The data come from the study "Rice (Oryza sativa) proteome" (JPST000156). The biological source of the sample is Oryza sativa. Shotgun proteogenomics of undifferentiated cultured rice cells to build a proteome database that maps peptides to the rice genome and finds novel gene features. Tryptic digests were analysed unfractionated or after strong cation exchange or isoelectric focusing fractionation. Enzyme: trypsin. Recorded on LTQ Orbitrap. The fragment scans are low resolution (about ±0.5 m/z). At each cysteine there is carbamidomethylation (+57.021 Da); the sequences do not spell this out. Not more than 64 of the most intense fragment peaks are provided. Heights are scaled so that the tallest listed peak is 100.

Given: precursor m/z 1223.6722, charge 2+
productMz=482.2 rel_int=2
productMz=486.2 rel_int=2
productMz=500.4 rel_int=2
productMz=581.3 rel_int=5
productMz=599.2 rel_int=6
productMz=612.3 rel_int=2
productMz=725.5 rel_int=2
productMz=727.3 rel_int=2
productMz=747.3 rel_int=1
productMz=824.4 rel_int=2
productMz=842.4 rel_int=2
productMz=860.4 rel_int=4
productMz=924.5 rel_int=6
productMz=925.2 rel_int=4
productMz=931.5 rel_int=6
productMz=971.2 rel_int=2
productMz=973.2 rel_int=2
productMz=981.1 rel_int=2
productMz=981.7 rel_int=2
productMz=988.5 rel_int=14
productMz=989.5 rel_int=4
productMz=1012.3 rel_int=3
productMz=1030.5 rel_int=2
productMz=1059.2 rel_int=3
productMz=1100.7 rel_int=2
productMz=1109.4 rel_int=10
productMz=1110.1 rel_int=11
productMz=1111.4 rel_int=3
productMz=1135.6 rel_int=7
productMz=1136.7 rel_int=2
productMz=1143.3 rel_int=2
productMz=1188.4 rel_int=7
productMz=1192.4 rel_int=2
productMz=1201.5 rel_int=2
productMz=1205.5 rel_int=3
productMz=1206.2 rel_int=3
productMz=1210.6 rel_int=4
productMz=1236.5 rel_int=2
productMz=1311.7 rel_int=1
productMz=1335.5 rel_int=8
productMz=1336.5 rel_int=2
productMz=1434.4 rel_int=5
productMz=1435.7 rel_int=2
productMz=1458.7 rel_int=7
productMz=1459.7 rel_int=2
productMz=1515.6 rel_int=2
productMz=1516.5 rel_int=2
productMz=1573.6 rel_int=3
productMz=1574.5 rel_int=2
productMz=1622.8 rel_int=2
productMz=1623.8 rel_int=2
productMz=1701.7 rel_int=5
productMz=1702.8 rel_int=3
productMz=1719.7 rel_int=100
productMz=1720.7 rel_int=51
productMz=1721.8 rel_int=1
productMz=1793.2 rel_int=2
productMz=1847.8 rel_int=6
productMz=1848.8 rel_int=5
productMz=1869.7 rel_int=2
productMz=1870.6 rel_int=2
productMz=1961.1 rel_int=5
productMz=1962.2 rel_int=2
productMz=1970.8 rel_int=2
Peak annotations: 747.3 y7; 931.5 y9; 988.5 y10; 1135.6 y11; 1335.5 y13; 1622.8 y16; 1719.7 y17; 860.4 y17 2+; 1847.8 y18; 924.5 y18 2+; 1961.1 y19; 981.1 y19 2+; 1059.2 y21 2+; 1109.4 y22 2+; 486.2 b5; 599.2 b6; 727.3 b7; 1012.3 b10; 1111.4 b11; 1210.6 b12; 1311.7 b13; 1458.7 b14; 1515.6 b15; 1970.8 b20; 1701.7 y17-H2O; 581.3 b6-H2O; 989.5 y10 isotope; 1136.7 y11 isotope; 1336.5 y13 isotope; 1459.7 b14 isotope; 1516.5 b15 isotope; 1623.8 y16 isotope; 1720.7 y17 isotope; 1848.8 y18 isotope; 1962.2 y19 isotope
Likeliest peptide: VETGVLKPGMVVTFGPSGLTTEVK
Confidence: 0.99
Modifications: none; Monoisotopic mass: 2445.3189 Da; Precursor error: +4.5 ppm; Intensity explained: 79%; Bonds covered: 14 of 23; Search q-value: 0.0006; Order taken from the database: V1-E2, G4-V5, G9-M10, P16-S17, G18-T20, T21-K24